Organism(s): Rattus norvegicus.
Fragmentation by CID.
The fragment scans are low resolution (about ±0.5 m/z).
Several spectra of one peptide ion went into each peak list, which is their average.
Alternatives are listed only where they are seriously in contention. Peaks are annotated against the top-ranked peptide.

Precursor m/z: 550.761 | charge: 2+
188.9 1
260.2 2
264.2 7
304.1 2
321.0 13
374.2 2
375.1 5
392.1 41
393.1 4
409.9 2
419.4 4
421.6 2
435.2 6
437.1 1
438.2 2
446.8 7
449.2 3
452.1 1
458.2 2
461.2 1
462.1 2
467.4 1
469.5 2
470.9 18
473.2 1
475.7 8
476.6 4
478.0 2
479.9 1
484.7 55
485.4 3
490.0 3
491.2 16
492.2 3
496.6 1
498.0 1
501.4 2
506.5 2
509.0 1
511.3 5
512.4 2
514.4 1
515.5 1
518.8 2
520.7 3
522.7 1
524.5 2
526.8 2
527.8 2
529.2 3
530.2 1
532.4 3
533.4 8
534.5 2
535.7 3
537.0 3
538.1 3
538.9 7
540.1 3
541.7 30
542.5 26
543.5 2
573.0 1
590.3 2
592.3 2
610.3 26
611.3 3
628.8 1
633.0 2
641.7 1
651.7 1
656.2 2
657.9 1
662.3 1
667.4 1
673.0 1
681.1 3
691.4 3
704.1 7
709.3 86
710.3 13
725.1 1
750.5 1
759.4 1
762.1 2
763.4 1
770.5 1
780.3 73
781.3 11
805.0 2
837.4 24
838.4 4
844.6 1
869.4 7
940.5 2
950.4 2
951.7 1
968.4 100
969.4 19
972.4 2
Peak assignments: 264.2 [y2], 321.0 [y3], 375.1 [y4-NH3], 392.1 [y4], 393.1 [y4+i], 484.7 [b10^2], 491.2 [y5], 492.2 [y5+i], 511.3 [b5], 541.7 [precursor-H2O^2], 590.3 [y6], 610.3 [b6], 611.3 [b6+i], 691.4 [b7-H2O], 709.3 [b7], 710.3 [b7+i], 780.3 [b8], 781.3 [b8+i], 837.4 [b9], 838.4 [b9+i], 950.4 [b10-H2O], 968.4 [b10], 969.4 [b10+i]
Match: SAHSQVVAGMN, near certain
Modifications: none
Formula: C44H73N15O16S
Backbone bonds with an ion: 6 of 10